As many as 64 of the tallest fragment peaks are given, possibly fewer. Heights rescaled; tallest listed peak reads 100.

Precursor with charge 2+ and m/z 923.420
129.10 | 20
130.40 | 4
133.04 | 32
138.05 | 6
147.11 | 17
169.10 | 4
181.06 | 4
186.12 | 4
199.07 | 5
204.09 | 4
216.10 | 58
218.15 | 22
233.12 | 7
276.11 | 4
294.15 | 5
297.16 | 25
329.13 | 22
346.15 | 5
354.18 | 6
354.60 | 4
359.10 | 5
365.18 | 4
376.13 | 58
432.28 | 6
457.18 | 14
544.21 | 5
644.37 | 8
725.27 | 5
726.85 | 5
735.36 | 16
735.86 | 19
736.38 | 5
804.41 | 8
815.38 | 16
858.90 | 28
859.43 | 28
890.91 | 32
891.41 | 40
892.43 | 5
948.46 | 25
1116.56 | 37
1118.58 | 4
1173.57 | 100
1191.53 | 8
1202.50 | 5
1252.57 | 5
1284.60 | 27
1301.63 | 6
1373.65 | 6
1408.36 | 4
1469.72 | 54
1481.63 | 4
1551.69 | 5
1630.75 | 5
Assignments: 147.11 y1 | 218.15 y2 | 432.28 y4 | 804.41 y7 | 948.46 y9 | 1116.56 y11 | 1173.57 y12 | 1301.63 y13 | 1469.72 y15 | 735.36 y15 2+ | 815.38 y16 2+ | 216.10 b2 | 376.13 b3 | 544.21 b5 | 129.10 y1-H2O | 1284.60 y13-NH3 | 726.85 y15-NH3 2+ | 199.07 b2-NH3 | 359.10 b3-NH3 | 169.10 int. PA | 297.16 int. PAQ | 329.13 int. C[Carbamidomethyl]PA | 354.18 int. PAQG | 457.18 int. QC[Carbamidomethyl]PA | 133.04 imm C(cam) | 735.86 y15 2+ iso1
Putative peptide: SQC[Carbamidomethyl]PAQGPAGSNEETIAK via the M+1 peak
Certainty: probable, 90%
Modifications: carbamidomethylation on C3
Elemental formula: C74H121N23O30S
Theoretical neutral mass: 1843.8370 Da
Explained intensity: 71%
Cleavages seen: 10 of 17
Organism: Mus musculus
Measured neutral mass: 1844.825 Da (M+1 peak)
Stretches of unproven order: S1-Q2, P4-A5, P8-A9, G10-S11, N12-E14, T15-I16

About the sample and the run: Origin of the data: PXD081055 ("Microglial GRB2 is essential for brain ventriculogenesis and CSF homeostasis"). The sample comes from Mus musculus. Digestion: trypsin. MS/MS on Q Exactive Plus, fragmentation by HCD.